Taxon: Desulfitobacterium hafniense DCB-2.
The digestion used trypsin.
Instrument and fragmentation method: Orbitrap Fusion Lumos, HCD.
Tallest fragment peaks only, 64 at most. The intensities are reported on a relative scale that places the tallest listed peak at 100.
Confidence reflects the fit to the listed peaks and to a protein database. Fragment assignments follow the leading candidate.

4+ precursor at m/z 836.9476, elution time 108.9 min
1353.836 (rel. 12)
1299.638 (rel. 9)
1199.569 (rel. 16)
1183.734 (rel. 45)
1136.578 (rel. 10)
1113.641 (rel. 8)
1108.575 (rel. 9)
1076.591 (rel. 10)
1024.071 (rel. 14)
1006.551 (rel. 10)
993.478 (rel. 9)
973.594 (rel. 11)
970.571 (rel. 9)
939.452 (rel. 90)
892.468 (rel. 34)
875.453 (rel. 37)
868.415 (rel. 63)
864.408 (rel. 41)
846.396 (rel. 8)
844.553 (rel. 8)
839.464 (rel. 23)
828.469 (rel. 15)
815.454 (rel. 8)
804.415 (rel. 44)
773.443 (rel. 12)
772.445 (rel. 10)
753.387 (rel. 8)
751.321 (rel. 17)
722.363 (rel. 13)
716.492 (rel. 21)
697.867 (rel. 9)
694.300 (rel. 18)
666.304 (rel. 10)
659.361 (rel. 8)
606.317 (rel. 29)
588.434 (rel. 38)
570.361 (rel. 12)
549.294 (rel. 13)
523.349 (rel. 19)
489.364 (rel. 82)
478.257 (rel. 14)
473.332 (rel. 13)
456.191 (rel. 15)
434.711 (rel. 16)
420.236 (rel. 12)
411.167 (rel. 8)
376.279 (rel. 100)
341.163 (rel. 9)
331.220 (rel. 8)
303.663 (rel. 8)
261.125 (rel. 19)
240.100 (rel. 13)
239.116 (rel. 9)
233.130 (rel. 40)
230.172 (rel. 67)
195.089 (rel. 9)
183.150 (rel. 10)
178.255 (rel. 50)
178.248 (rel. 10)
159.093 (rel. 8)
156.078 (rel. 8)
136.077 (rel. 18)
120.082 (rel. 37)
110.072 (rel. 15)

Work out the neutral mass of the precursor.
Result 3343.761 Da; calc: (m/z − 1.00728) × 4.

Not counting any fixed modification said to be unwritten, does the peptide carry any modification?
Reportable modification: yes; a TMT 6/10/11-plex tag on the N-terminus, oxidation on M2 and a TMT 6/10/11-plex tag on K26.

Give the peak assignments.
376.279,y1
489.364,y2
588.434,y3
716.492,y4
844.553,y5
973.594,y6
1183.734,y8
1353.836,y10
1024.071,y16²⁺
331.220,b1
478.257,b2
549.294,b3
606.317,b4
753.387,b5
868.415,b6
939.452,b7
1199.569,b9
804.415,b6-CH4SO
875.453,b7-CH4SO
195.089,internal-HG
233.130,internal-PY-CO
239.116,internal-TH
261.125,internal-PY
341.163,internal-PGW
411.167,internal-DTHG
456.191,internal-PGWD
694.300,internal-PGWDTH
110.072,imm. H
120.082,imm. F
136.077,imm. Y
159.093,imm. W
230.172,whole tag

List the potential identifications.
[TMT6plex]-TM[Oxidation]AGFDAPYVPGWDTHGLPIEQQVIK[TMT6plex] (confident)

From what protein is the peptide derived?
Isoleucine--tRNA ligase (ileS, B8FT35), residues 82 to 107.